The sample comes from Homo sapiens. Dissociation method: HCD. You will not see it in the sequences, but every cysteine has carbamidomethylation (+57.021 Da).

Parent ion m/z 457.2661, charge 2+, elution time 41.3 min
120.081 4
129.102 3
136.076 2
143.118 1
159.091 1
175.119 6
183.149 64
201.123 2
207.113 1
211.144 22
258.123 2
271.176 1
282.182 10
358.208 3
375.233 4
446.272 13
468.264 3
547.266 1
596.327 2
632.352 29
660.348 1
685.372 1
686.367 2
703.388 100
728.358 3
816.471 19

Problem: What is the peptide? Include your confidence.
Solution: PIAWASLR
Match confidence: 99%
Lower-ranked matches: none

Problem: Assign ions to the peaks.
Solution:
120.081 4 n/a
129.102 3 n/a
136.076 2 n/a
143.118 1 n/a
159.091 1 immonium W
175.119 6 y1
183.149 64 a2
201.123 2 int(SL)
207.113 1 n/a
211.144 22 b2
258.123 2 int(AW)
271.176 1 y2-NH3
282.182 10 b3
358.208 3 y3-NH3
375.233 4 y3
446.272 13 y4
468.264 3 b4
547.266 1 n/a
596.327 2 n/a
632.352 29 y5
660.348 1 n/a
685.372 1 y6-H2O
686.367 2 y6-NH3
703.388 100 y6
728.358 3 n/a
816.471 19 y7

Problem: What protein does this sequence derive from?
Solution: Zinc finger protein SNAI1 (SNAI1, O95863), residues 71 to 78.

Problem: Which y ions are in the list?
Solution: y1, y3, y4, y5, y6 and y7.